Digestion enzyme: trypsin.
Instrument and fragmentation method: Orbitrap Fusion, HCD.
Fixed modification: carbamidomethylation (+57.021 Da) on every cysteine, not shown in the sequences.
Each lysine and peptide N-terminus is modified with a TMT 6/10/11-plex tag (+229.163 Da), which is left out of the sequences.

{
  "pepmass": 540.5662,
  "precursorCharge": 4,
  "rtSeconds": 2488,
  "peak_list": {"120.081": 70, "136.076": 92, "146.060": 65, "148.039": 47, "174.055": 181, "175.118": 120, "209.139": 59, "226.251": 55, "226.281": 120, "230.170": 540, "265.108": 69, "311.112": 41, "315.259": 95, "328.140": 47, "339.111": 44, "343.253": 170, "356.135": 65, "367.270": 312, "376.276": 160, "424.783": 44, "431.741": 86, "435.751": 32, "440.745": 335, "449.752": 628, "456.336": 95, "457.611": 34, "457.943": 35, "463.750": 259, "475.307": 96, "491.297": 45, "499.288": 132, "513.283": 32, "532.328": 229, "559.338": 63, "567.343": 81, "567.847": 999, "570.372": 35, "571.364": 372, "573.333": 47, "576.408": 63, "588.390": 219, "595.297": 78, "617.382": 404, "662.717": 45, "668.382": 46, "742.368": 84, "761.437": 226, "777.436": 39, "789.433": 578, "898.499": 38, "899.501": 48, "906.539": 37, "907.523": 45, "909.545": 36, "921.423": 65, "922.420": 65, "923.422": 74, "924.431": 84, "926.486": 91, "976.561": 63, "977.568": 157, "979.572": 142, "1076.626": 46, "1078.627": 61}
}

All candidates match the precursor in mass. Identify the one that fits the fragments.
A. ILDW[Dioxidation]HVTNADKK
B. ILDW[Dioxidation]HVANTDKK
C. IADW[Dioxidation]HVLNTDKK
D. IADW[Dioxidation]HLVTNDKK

The peptide is ILDW[Dioxidation]HVANTDKK (B).

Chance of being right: 0.90
Annotated peaks: 567.847 y6(2+), 789.433 b4, 230.170 cleaved tag, 617.382 y7(2+), 571.364 b3, 367.270 y2(2+), 463.750 b5(2+), 532.328 y5(2+), 761.437 a4, 343.253 b1, 376.276 y1, 475.307 y4(2+), 456.336 b2, 315.259 a1, 926.486 b5, 356.135 int W[Dioxidation]H, 559.338 y6-17(2+), 328.140 int W[Dioxidation]H-28, 424.783 y3(2+), 898.499 a5, 457.943 y8(3+)+i, 457.611 y8(3+), 513.283 b6(2+)